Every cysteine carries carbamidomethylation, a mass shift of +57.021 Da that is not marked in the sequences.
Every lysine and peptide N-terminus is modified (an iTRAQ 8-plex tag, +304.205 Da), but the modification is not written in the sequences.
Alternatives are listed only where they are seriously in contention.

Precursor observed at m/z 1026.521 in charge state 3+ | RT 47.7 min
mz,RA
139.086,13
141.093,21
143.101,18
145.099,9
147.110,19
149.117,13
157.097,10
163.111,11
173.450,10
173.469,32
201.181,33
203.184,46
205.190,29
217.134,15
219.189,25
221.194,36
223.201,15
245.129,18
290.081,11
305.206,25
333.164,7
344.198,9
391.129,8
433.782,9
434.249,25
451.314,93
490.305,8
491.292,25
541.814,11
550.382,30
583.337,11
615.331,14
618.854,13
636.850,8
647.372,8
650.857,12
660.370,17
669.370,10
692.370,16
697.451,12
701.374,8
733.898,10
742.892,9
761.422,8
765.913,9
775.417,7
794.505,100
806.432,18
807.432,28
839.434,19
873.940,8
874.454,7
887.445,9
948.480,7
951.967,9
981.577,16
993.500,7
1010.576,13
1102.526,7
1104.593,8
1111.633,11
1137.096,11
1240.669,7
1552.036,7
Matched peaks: y1+ +K = 451.31, y2+ +V = 550.38, y3+ +F = 697.45, y4+ +P = 794.51, y6+ +SE = 1010.58, y7+ +T = 1111.63, y8+ +E = 1240.67, b1+ +E = 434.25, b2++ +K = 433.78, b3+ +D = 981.58, b3++ = 491.29, b4++ +T = 541.81, b5++ +M[+15.9949] = 615.33, b6++ +A = 650.86, b7++ +T = 701.37, b9++ +FE = 839.43, b7-H2O++ = 692.37, b8-H2O++ = 765.91, PFV internal = 344.20
First choice: EKDTM[+15.9949]ATFECETSEPFVK, 99%
Modifications: oxidation on M5; Formula: C113[13C]21H213N30[15N]3O44S2; Theoretical neutral mass: 3076.5501 Da; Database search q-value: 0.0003; Precursor neutral mass: 3076.541 Da; Order taken from the database: F8-E9, S13-E14

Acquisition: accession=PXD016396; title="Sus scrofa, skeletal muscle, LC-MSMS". Sample from Sus scrofa domesticus. Sample details: run type: fraction series; strain: Duroc x Landrace x Large White crossbred; material: longissimus dorsi skeletal muscle; multiplexed diets: control (1.31% lysine), lysine deficiency (0.83% lysine), lysine rescue, pooled reference; fraction: 8. Protease: trypsin. MS instrument: Orbitrap Fusion | fragmentation: HCD.